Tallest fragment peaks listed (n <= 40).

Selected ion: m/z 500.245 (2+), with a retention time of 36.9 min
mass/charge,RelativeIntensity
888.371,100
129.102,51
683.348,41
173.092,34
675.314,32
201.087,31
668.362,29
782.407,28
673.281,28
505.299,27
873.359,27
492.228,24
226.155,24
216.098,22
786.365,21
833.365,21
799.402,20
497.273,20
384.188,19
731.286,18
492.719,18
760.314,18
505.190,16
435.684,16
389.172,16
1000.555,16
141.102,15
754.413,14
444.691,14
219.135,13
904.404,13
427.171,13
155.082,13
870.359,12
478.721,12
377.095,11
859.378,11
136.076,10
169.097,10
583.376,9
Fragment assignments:
- 505.299: y5
- 668.362: y6
- 799.402: y7
- 201.087: b2
- 173.092: a2
- 136.076: imm. Y
First choice: AEMYTKTGV
Match confidence: fairly confident, 90%
Modifications: none; Elemental formula: C43H70N10O15S; Theoretical neutral mass: 998.4743 Da; Order not fixed by the main ion series: A1-E2, T5-V9

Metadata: organism=Homo sapiens. Recorded for this sample: material: primary tumor tissue (large intestine); clinical group: mucinous adenocarcinoma; extract: HLA class I peptides (W6/32 immunoprecipitation). Enzyme: none (no digestion step). Instrument: Orbitrap Ascend.